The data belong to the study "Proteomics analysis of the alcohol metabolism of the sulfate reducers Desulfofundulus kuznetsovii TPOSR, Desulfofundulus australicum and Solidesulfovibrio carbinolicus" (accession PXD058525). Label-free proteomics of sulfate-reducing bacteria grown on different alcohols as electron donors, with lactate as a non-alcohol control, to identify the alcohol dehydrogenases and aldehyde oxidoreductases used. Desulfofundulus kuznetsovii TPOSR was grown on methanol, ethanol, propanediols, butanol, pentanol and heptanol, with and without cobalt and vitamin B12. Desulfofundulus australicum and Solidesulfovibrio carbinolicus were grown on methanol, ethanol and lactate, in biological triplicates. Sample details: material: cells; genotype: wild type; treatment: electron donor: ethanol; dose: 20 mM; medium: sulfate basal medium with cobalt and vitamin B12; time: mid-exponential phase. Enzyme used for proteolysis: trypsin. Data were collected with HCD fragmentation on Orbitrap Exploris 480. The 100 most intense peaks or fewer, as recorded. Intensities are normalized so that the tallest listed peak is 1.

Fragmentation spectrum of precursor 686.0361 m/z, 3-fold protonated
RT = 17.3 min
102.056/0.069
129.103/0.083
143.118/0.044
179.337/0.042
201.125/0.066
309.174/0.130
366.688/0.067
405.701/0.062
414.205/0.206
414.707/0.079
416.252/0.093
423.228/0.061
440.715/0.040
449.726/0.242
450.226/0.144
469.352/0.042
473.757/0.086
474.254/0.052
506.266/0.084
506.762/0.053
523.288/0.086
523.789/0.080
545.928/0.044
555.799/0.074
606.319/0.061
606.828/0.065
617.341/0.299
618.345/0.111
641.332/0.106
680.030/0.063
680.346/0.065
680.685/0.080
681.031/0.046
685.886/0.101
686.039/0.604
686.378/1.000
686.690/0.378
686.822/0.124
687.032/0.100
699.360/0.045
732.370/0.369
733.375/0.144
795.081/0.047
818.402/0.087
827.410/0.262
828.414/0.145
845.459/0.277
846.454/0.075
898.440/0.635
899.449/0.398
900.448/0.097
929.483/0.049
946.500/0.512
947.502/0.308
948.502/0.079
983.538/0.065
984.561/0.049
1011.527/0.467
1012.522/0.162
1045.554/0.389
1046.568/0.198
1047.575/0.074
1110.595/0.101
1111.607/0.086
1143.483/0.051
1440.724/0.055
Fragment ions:
102.056 → Imm-E
129.103 → y1-H2O
201.125 → int. VT
309.174 → y5 2+
366.688 → y6 2+
414.205 → b8 2+
414.707 → b8 2+ isotope
423.228 → y7 2+
440.715 → b9-H2O 2+
449.726 → b9 2+
450.226 → b9 2+ isotope
473.757 → y8 2+
506.266 → b10 2+
523.288 → y9 2+
523.789 → y9 2+ isotope
555.799 → b11 2+
606.319 → b12 2+
606.828 → y11-NH3 2+
617.341 → y5
618.345 → y5 isotope
641.332 → b6
680.030 → parent-H2O 3+
680.346 → parent-NH3 3+
680.685 → parent-NH3 3+ isotope
686.039 → parent 3+
686.378 → parent 3+ isotope
732.370 → y6
733.375 → y6 isotope
827.410 → b8
828.414 → b8 isotope
845.459 → y7
898.440 → b9
899.449 → b9 isotope
900.448 → b9 2nd isotope
929.483 → y8-NH3
946.500 → y8
947.502 → y8 isotope
948.502 → y8 2nd isotope
983.538 → a10
1011.527 → b10
1012.522 → b10 isotope
1045.554 → y9
1110.595 → b11
1111.607 → b11 isotope
Match: VRNAAEGEAIVTLDGQERK - 0.90
Mods: none
Formula: C85H146N28O31
Calculated monoisotopic mass: 2055.0709 Da
Mass error: +7.6 ppm
Backbone bonds with an ion: 8 of 18
Protein: Phenylalanine--tRNA ligase beta subunit (pheT, A0A4V0YR52)
Location: 281-299